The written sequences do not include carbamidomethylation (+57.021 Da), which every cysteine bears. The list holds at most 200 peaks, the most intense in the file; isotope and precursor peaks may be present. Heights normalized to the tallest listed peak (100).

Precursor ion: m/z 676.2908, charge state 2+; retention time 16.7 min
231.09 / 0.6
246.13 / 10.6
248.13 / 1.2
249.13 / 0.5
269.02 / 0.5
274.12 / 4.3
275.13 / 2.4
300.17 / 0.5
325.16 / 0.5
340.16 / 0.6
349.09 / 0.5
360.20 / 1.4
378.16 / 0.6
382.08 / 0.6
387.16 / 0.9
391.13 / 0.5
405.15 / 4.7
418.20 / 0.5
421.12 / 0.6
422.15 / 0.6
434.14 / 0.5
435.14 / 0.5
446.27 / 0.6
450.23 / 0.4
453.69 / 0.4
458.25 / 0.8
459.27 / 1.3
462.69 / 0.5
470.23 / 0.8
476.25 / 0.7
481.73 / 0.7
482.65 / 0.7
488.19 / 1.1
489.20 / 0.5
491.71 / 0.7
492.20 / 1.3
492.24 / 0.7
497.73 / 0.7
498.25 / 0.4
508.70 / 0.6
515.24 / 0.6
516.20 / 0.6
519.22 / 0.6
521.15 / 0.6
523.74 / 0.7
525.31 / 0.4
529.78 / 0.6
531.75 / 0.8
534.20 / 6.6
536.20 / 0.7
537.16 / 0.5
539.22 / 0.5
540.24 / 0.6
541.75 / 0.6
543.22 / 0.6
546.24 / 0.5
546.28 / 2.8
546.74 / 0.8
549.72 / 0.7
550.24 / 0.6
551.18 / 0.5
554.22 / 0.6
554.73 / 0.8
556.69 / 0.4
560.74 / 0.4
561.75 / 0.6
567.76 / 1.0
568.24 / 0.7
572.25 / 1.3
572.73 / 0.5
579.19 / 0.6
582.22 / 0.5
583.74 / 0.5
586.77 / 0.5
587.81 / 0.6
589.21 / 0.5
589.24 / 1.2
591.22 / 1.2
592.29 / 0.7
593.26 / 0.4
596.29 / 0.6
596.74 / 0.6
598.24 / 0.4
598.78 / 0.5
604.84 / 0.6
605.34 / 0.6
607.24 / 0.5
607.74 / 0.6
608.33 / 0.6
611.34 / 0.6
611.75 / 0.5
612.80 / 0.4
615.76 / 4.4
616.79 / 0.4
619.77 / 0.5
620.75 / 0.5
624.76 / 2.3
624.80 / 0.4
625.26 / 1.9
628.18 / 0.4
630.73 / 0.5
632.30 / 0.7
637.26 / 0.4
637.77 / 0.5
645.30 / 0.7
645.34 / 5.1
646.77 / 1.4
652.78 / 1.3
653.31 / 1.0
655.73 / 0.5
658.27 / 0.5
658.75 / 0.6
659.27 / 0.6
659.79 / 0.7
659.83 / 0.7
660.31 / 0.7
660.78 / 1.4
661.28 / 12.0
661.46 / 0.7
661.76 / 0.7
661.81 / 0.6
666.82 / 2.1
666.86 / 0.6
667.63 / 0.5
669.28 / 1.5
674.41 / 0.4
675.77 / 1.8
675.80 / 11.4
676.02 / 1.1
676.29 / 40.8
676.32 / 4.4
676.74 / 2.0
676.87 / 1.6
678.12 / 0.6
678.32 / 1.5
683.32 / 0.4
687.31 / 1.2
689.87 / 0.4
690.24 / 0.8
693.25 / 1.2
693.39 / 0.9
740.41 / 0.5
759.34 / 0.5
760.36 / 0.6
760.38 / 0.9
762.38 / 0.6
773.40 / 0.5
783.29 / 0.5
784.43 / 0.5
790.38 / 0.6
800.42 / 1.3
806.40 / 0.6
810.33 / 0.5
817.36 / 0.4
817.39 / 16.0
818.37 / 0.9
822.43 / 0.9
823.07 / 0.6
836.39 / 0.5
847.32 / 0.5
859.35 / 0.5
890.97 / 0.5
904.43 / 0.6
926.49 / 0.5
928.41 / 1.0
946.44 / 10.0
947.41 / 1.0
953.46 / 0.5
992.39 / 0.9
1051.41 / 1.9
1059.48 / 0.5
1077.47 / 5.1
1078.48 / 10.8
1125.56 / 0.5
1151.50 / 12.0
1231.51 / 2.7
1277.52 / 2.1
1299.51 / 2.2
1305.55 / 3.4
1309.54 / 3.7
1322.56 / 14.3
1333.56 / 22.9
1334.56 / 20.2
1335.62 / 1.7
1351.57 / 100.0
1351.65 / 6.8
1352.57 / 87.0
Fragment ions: none
First choice: unidentified
Measured neutral mass: 1350.567 Da

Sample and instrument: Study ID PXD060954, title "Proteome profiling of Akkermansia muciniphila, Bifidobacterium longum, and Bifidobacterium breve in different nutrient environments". Derived from Akkermansia muciniphila ATCC BAA-835. Conditions of this sample: strain: ATCC BAA-835; treatment: monoculture; medium: BHI base medium; material: cell pellet; time: 24 h. Proteins were cut into peptides with trypsin. Acquisition instrument: timsTOF Pro.